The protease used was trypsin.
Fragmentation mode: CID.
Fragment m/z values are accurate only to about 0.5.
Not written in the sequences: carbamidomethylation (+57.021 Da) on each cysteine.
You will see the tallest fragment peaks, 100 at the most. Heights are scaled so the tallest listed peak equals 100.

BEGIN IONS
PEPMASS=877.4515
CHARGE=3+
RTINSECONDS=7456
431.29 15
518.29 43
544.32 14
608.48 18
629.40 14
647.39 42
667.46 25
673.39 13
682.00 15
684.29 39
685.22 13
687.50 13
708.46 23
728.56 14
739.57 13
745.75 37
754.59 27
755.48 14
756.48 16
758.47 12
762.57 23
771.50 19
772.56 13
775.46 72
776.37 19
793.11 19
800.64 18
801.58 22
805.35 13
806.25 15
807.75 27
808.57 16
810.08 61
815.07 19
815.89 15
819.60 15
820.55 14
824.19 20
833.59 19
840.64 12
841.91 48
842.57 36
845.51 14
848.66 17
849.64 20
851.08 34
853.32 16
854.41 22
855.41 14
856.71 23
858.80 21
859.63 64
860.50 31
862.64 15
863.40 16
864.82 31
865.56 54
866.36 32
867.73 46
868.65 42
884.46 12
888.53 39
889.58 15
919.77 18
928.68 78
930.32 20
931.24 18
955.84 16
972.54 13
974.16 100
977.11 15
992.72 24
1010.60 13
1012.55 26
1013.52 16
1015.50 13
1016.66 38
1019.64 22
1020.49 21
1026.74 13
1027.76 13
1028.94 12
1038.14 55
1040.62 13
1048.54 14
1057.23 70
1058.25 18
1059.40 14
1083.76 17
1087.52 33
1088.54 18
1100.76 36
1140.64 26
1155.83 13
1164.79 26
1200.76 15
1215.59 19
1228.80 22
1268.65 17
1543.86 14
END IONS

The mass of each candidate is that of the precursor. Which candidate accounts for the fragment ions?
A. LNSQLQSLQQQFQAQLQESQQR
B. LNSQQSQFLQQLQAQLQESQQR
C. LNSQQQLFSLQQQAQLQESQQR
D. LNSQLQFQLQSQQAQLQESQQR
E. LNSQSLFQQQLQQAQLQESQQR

Option A. b and y ions that find a matching peak: 23 for A, 14 for B, 12 for C, 15 for D and 14 for E.

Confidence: secure, 99%
Annotated peaks: 431.29 -> y3; 518.29 -> y4; 544.32 -> y9(2+); 608.48 -> y10(2+); 629.40 -> y5-H2O; 647.39 -> y5; 682.00 -> y11(2+); 684.29 -> b6; 685.22 -> b6 M+1; 708.46 -> b12(2+); 745.75 -> y12(2+); 771.50 -> b7; 775.46 -> y6; 776.37 -> y6 M+1; 810.08 -> y13(2+); 884.46 -> b8; 888.53 -> y7; 889.58 -> y7 M+1; 928.68 -> b16(2+); 974.16 -> y16(2+); 992.72 -> b17(2+); 1012.55 -> b9; 1013.52 -> b9 M+1; 1016.66 -> y8; 1038.14 -> y17(2+); 1057.23 -> b18(2+); 1087.52 -> y9; 1088.54 -> y9 M+1; 1100.76 -> b19(2+); 1140.64 -> b10; 1155.83 -> b20-H2O(2+); 1164.79 -> b20(2+); 1215.59 -> y10; 1228.80 -> b21(2+); 1268.65 -> b11; 1543.86 -> b13